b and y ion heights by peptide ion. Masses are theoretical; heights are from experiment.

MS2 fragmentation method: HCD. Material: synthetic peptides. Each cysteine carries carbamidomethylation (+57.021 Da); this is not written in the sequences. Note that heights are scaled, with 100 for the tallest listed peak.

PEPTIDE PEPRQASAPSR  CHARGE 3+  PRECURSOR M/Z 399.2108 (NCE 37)
(175.119) 24 = y1
(180.106) 3 = y3^2
(227.103) 7 = b2
(262.151) 4 = y2
(304.661) 1 = b5^2
(359.204) 17 = y3
(419.214) 2 = b8^2
(430.241) 7 = y4
(436.738) 6 = y8^2
(480.257) 1 = b4
(485.265) 100 = y9^2
(517.273) 12 = y5
(549.786) 8 = y10^2
(588.310) 12 = y6
(716.369) 20 = y7
(837.421) 1 = b8

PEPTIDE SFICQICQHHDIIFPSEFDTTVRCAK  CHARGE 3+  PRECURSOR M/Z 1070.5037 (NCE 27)
(235.108) 35 = b2
(348.192) 12 = b3
(636.281) 6 = b5
(705.838) 100 = y12^2
(713.803) 50 = b11^2
(749.365) 11 = b6
(770.345) 82 = b12^2
(779.372) 44 = y13^2
(826.887) 79 = b13^2
(835.445) 29 = y7
(892.456) 9 = y15^2
(900.421) 50 = b14^2
(949.969) 7 = y16^2
(950.472) 13 = y8
(992.464) 21 = b16^2
(1018.499) 15 = y17^2
(1037.454) 6 = b8
(1056.985) 7 = b17^2
(1087.028) 15 = y18^2
(1097.541) 17 = y9
(1130.519) 6 = b18^2
(1174.513) 6 = b9
(1188.033) 9 = b19^2
(1231.073) 28 = y20^2
(1287.615) 27 = y21^2
(1313.615) 22 = y11
(1351.644) 16 = y22^2
(1410.668) 97 = y12
(1426.599) 9 = b11
(1431.660) 26 = y23^2
(1557.737) 40 = y13
(1652.767) 22 = b13
(1783.905) 6 = y15
(1799.836) 14 = b14

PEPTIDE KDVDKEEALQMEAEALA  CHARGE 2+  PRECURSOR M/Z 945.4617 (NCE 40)
(203.139) 45 = y2
(244.129) 62 = b2
(343.198) 55 = b3
(458.225) 100 = b4
(514.767) 25 = b9^2
(578.796) 24 = b10^2
(586.320) 50 = b5
(644.316) 9 = b11^2
(708.837) 10 = b12^2
(715.362) 22 = b6
(844.396) 41 = b15^2
(844.405) 41 = b7
(915.442) 65 = b8
(1028.526) 62 = b9
(1156.584) 28 = b10
(1287.625) 10 = b11

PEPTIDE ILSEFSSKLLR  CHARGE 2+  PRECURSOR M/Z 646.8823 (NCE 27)
(175.119) 7 = y1
(227.175) 28 = b2
(288.203) 3 = y2
(314.207) 6 = b3
(401.287) 5 = y3
(425.761) 8 = y7^2
(443.250) 4 = b4
(490.282) 6 = y8^2
(529.382) 3 = y4
(533.798) 78 = y9^2
(590.340) 48 = y10^2
(616.414) 9 = y5
(677.350) 1 = b6
(703.446) 28 = y6
(850.515) 31 = y7
(892.477) 2 = b8
(979.557) 15 = y8
(1005.562) 2 = b9
(1066.589) 100 = y9
(1118.646) 2 = b10
(1179.673) 7 = y10

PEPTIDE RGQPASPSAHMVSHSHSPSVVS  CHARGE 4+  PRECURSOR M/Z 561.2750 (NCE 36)
(106.050) 88 = y1
(205.118) 34 = y2
(342.188) 34 = b3
(495.249) 100 = b10^2
(556.599) 41 = b16^3
(561.781) 61 = y11^2
(585.609) 60 = b17^3
(597.310) 36 = b6
(610.304) 22 = b12^2
(617.960) 25 = b18^3
(646.971) 53 = b19^3
(653.820) 38 = b13^2
(765.865) 54 = b15^2
(834.395) 23 = b16^2
(852.432) 96 = b9
(877.911) 48 = b17^2

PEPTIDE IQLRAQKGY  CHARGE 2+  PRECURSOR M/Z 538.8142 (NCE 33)
(182.081) 36 = y1
(239.103) 32 = y2
(242.150) 58 = b2
(355.234) 3 = b3
(355.719) 4 = b6^2
(367.198) 34 = y3
(418.243) 2 = y7^2
(419.767) 12 = b7^2
(448.277) 75 = b8^2
(482.272) 33 = y8^2
(511.335) 16 = b4
(566.293) 4 = y5
(582.372) 11 = b5
(710.431) 82 = b6
(722.394) 20 = y6
(835.478) 100 = y7
(838.526) 49 = b7
(895.547) 8 = b8
(963.537) 54 = y8

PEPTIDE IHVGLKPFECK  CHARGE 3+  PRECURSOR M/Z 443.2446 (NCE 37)
(147.113) 30 = y1
(251.150) 61 = b2
(307.143) 100 = y2
(340.657) 27 = y5^2
(350.219) 12 = b3
(404.705) 7 = y6^2
(407.240) 27 = b4
(436.186) 19 = y3
(489.758) 5 = y8^2
(583.254) 34 = y4
(680.307) 73 = y5
(808.402) 6 = y6
(978.508) 6 = y8